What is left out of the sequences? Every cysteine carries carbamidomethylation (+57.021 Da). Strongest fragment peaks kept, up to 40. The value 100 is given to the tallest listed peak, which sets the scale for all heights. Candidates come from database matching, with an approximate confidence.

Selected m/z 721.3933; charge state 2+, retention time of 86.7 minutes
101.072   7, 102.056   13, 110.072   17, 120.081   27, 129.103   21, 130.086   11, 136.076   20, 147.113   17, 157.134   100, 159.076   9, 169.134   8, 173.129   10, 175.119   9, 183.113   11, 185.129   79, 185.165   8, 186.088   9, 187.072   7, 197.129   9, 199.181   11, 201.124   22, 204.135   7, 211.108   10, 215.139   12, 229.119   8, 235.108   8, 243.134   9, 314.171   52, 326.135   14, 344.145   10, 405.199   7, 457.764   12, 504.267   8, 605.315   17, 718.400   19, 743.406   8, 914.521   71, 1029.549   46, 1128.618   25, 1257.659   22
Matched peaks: 102.056 immonium E, 129.103 y(1)-H2O, 130.086 y(1)-NH3, 147.113 y(1), 157.134 a(2), 169.134 int. PV-CO, 173.129 int. TV-CO, 183.113 int. TV-H2O, 185.129 b(2), 197.129 int. PV, 201.124 int. TV, 211.108 int. EV-H2O, 215.139 int. LT, 229.119 int. EV, 243.134 int. IE, 314.171 b(3), 326.135 int. EVD-H2O, 344.145 int. EVD, 405.199 y(3), 457.764 y(8)^2, 504.267 y(4), 605.315 y(5), 718.400 y(6), 914.521 y(8), 1029.549 y(9), 1128.618 y(10), 1257.659 y(11)
Potential peptides:
#1 AIEVDPVLTVEEK (0.99)
Mods: none; Precursor error: +0.6 ppm; Explained intensity: 81%; Protein: Cytosolic 5'-nucleotidase 3A (NT5C3A, Q9H0P0); Taxon: Homo sapiens; Observed mass: 1440.772 Da; Stretches of unproven order: A1-I2, P6-V7

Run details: Taxon: Homo sapiens. Experimental condition: material: saliva; clinical group: healthy; fraction: 3. Fragmentation = HCD.